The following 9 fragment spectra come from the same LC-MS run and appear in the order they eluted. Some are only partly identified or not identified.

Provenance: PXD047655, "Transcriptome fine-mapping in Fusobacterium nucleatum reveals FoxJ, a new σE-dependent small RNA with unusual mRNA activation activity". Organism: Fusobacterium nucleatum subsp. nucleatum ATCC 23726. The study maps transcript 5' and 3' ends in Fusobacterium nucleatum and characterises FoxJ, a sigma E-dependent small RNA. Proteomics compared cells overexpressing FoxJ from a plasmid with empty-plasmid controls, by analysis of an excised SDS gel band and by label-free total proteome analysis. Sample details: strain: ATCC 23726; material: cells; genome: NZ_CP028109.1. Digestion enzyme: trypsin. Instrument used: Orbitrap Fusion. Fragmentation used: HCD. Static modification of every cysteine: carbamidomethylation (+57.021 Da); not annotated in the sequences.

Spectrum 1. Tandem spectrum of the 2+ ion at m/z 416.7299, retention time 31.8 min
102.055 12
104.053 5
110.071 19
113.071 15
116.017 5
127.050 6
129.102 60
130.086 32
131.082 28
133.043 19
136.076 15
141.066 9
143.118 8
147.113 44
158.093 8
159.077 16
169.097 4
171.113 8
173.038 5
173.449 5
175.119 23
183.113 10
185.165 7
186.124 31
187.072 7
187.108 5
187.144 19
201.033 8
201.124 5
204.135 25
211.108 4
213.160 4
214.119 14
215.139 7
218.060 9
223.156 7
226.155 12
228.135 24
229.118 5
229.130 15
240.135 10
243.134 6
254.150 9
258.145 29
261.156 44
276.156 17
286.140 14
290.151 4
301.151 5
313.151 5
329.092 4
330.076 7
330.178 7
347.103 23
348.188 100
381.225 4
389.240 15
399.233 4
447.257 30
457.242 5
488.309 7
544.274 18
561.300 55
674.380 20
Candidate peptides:
* GTINVSGGK	near certain, 99%
Share of listed intensity explained: 60%
Peak annotations: 129.102 = y1-H2O; 130.086 = y1-NH3; 131.082 = a2; 141.066 = b2-H2O; 147.113 = y1; 159.077 = b2; 186.124 = y2-H2O; 187.108 = y2-NH3; 187.144 = int. TI-CO; 204.135 = y2; 214.119 = int. NV; 215.139 = int. TI; 228.135 = int. IN; 254.150 = b3-H2O; 261.156 = y3; 301.151 = int. NVS; 330.178 = y4-H2O; 348.188 = y4; 447.257 = y5; 544.274 = y6-NH3; 561.300 = y6; 674.380 = y7

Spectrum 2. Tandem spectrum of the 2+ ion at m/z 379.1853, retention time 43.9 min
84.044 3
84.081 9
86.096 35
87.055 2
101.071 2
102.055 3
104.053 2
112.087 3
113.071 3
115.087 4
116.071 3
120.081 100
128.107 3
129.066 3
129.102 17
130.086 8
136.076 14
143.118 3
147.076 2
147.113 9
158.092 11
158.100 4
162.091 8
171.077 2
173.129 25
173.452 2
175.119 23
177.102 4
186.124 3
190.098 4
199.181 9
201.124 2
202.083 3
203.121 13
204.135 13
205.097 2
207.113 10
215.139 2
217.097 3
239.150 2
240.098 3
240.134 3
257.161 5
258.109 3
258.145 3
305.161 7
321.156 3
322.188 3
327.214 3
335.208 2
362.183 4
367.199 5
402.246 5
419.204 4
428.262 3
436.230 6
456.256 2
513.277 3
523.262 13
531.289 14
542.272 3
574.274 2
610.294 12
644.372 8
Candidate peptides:
* FSSGGFR	very likely, 90%
Share of listed intensity explained: 41%
Peak annotations: 112.087 = imm. R-NH3; 120.081 = imm. F; 158.092 = y1-NH3; 175.119 = y1; 202.083 = int. SGG; 207.113 = a2; 217.097 = b2-H2O; 305.161 = y2-NH3; 322.188 = y2; 362.183 = y3-NH3; 419.204 = y4-NH3; 436.230 = y4; 523.262 = y5; 610.294 = y6

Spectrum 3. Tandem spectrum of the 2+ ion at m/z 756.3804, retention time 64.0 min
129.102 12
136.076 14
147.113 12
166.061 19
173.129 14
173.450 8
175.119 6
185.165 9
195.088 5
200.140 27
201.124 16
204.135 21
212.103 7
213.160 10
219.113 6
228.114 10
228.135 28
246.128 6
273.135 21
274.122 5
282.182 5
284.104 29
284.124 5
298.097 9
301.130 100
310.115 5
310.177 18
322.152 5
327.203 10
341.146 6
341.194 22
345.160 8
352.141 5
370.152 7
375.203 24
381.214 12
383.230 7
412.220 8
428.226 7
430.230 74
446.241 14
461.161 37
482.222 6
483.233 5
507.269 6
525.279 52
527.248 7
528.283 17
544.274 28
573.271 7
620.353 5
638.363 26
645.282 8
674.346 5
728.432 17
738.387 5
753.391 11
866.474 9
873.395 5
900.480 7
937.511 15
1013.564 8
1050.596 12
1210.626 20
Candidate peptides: no confident match
Part of the spectrum fits: YHCLAIDLPSHGK [z=2] - 147.113 = y1; 204.135 = y2; 301.130 = b2; 341.194 = y3; 428.226 = y4; 461.161 = b3; 525.279 = y5; 638.363 = y6; 645.282 = b5; 753.391 = y7; 866.474 = y8; 873.395 = b7; 937.511 = y9; 1050.596 = y10; 1210.626 = y11

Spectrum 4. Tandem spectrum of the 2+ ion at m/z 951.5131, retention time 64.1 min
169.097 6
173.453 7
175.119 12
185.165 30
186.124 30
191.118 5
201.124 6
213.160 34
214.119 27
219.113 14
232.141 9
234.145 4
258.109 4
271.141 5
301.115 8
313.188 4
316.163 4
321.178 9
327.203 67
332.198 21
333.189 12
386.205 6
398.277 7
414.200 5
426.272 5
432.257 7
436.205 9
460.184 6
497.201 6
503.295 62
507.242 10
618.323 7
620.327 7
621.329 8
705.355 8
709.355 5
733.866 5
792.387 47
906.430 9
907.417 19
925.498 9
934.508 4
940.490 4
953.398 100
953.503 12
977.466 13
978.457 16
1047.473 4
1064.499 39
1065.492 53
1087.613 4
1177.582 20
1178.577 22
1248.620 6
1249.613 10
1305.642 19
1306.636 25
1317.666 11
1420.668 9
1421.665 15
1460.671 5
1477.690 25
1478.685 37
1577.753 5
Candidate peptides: no reliable match
Part of the spectrum fits: IVNVGDGAISANSSDAVTGR [z=2] - 175.119 = y1; 213.160 = b2; 232.141 = y2; 327.203 = b3; 333.189 = y3; 426.272 = b4; 432.257 = y4; 503.295 = y5; 618.323 = y6; 705.355 = y7; 792.387 = y8; 906.430 = y9; 977.466 = y10; 1064.499 = y11; 1177.582 = y12; 1248.620 = y13; 1305.642 = y14; 1420.668 = y15; 1477.690 = y16

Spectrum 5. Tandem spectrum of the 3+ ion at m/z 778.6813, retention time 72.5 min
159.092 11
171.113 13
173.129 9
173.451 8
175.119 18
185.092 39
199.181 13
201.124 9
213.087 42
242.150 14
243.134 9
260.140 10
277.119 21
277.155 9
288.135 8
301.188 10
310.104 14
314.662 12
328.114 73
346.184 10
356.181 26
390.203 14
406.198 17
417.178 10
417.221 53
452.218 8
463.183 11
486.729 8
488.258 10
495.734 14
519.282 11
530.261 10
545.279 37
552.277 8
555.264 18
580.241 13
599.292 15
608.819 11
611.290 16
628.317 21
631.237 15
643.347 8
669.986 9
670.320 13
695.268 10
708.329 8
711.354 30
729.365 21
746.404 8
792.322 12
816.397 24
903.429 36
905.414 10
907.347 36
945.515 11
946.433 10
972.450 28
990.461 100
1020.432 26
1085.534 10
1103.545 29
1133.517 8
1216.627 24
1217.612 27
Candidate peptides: no reliable match

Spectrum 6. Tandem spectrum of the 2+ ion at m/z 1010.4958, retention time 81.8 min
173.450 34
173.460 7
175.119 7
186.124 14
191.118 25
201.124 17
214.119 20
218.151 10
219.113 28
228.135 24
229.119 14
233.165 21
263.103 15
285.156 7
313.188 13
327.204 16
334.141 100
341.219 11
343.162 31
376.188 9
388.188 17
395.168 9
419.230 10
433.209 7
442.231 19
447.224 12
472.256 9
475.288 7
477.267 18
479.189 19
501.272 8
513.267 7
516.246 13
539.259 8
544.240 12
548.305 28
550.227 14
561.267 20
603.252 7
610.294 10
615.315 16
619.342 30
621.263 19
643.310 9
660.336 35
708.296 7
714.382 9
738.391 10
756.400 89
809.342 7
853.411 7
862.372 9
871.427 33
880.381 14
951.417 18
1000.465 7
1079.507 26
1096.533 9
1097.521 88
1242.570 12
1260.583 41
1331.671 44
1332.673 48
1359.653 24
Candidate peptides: none found

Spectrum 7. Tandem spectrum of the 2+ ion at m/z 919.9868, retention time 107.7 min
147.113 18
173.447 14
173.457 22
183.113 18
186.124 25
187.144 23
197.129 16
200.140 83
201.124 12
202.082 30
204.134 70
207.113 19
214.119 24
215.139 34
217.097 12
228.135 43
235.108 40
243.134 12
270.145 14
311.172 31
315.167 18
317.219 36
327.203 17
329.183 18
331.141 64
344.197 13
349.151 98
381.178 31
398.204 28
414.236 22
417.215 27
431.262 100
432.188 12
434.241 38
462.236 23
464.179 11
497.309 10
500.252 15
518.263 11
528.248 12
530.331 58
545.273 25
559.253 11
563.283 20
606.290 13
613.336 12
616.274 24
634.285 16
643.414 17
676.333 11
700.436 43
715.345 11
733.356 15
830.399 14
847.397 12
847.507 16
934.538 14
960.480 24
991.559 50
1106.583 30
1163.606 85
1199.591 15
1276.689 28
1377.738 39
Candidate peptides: none found
Part of the spectrum fits: FSNITLGNGSFGLVNIGK [z=2] - 147.113 = y1; 204.134 = y2; 235.108 = b2; 317.219 = y3; 349.151 = b3; 431.262 = y4; 462.236 = b4; 530.331 = y5; 563.283 = b5; 643.414 = y6; 700.436 = y7; 847.507 = y8; 934.538 = y9; 991.559 = y10

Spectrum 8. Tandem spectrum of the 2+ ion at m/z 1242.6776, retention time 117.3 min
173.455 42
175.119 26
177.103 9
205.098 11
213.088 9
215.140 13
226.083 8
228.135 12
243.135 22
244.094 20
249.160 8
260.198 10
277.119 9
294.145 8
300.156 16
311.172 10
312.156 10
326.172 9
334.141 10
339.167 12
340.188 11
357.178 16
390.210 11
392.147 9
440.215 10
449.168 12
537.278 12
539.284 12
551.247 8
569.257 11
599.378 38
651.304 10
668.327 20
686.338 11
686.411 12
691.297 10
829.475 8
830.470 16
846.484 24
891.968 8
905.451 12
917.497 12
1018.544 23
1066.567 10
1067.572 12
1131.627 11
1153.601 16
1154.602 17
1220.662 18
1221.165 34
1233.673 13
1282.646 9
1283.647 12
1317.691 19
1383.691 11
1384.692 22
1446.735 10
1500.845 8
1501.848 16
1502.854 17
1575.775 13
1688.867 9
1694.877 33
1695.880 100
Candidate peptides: no reliable match
Part of the spectrum fits: LEGFEDVPTLTESGYPVIFGSAR [z=2] - 175.119 = y1; 243.135 = b2; 300.156 = b3; 390.210 = y4; 537.278 = y5; 691.297 = b6; 846.484 = y8; 1066.567 = y10; 1153.601 = y11; 1282.646 = y12; 1383.691 = y13; 1694.877 = y16

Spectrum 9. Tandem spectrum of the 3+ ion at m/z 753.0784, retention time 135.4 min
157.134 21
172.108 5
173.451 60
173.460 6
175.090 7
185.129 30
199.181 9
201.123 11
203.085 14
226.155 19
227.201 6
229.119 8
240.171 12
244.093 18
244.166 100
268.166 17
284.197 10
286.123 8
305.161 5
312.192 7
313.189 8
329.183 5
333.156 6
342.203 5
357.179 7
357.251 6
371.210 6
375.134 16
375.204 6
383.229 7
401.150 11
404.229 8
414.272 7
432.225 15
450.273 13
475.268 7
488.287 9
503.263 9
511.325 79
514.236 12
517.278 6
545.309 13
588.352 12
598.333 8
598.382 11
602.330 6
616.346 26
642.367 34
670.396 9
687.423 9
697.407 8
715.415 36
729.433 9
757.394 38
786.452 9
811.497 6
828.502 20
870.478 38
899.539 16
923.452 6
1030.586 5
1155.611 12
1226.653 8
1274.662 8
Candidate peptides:
* LAVGAGFVIAMAGDIIDMPGLPK as its M+1 isotope	very likely, 90%
Share of listed intensity explained: 70%
Peak annotations: 157.134 = a2; 175.090 = int. AM-CO; 185.129 = b2; 201.123 = int. DI-CO; 203.085 = int. AM; 226.155 = y2-H2O; 229.119 = int. DI; 244.093 = int. AGD; 244.166 = y2; 268.166 = int. PGL; 284.197 = b3; 286.123 = int. MPG; 333.156 = int. GAGF; 342.203 = int. DII; 357.179 = int. AGDI; 357.251 = y3; 375.134 = int. MAGD; 375.204 = int. AGFV; 401.150 = int. DMPG; 414.272 = y4; 511.325 = y5; 588.352 = a7; 598.333 = b7-H2O; 616.346 = b7; 642.367 = y6; 687.423 = a8; 697.407 = b8-H2O; 715.415 = b8; 757.394 = y7; 828.502 = b9; 870.478 = y8; 899.539 = b10; 1030.586 = b11; 1155.611 = y11; 1226.653 = y12